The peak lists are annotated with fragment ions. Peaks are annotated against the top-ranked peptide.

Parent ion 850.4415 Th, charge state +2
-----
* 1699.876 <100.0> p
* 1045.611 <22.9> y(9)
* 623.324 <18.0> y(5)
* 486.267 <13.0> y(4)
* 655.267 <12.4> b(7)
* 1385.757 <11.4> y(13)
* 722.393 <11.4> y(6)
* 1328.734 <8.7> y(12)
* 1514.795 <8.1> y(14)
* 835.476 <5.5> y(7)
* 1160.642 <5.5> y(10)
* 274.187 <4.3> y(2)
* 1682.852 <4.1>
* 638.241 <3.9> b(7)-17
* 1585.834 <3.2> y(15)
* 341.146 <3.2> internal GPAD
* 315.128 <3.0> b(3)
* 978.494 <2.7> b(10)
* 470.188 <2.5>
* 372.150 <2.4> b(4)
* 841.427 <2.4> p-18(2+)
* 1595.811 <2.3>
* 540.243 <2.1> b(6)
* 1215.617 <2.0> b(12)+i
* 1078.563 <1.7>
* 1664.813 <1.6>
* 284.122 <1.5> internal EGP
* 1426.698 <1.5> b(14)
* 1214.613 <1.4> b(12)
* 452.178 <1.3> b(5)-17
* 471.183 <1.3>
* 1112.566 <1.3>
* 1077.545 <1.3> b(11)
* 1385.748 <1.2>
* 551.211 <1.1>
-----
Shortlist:
#1 NAEGPADPIIVHPDVR (very strong, 99%)
Mods: none; Calculated mass: 1698.8689 Da; Precursor mass error: -0.3 ppm; Bonds covered: 11 of 15; From protein: 3-methylmercaptopropionyl-CoA dehydrogenase (CCNA_00078, A0A0H3C3Q3); Protein's organism: Caulobacter vibrioides

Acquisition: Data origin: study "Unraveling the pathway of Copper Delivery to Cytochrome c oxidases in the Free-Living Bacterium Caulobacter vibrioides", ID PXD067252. Source organism: Caulobacter vibrioides NA1000. Sample details: strain: NA1000; material: whole cells. Digested with trypsin. The mass spectrometer was timsTOF Pro.